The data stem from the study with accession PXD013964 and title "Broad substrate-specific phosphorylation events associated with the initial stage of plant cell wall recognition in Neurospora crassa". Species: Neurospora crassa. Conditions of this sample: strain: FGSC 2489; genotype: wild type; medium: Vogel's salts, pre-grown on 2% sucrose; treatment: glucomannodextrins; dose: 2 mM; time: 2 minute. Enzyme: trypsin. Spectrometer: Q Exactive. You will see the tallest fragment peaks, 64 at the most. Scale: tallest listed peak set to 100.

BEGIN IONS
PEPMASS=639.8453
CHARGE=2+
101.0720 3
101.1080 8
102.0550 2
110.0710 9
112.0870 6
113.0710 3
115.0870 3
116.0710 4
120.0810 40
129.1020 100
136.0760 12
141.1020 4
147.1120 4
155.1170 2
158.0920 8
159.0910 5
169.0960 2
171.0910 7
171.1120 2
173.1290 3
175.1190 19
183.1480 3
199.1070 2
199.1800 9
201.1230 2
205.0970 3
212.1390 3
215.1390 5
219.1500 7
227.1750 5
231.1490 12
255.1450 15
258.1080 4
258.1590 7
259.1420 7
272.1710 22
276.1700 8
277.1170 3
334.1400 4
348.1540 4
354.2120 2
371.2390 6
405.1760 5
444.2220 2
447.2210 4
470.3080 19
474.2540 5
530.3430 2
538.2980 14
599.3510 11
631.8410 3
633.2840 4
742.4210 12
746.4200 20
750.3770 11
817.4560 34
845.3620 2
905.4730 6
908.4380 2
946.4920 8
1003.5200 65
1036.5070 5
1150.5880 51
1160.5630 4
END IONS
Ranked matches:
#1 KFGEAFEVVPR 99%
Modified residues: none
Elemental formula: C60H91N15O16
Monoisotopic mass: 1277.6768 Da
Precursor mass error: -0.6 ppm
Bond coverage: 10 of 10
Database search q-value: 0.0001
Protein: T-complex protein 1 subunit theta (NCU07567, Q7S1Y6)
Measured neutral mass: 1277.676 Da
Order taken from the database: none
Peak annotations: 101.1080 = a1, 102.0550 = imm(E), 112.0870 = imm(R-NH3), 120.0810 = imm(F), 158.0920 = y1-NH3, 175.1190 = y1, 205.0970 = internal-FG, 255.1450 = y2-NH3, 258.1080 = internal-GEA, 258.1590 = b2-H2O, 259.1420 = b2-NH3, 272.1710 = y2, 276.1700 = b2, 277.1170 = internal-FE, 334.1400 = internal-FGE, 348.1540 = internal-EAF, 354.2120 = y3-NH3, 371.2390 = y3, 405.1760 = internal-FGEA, 444.2220 = b4-H2O, 447.2210 = internal-AFEV, 470.3080 = y4, 599.3510 = y5, 746.4200 = y6, 817.4560 = y7, 946.4920 = y8, 1003.5200 = y9, 1150.5880 = y10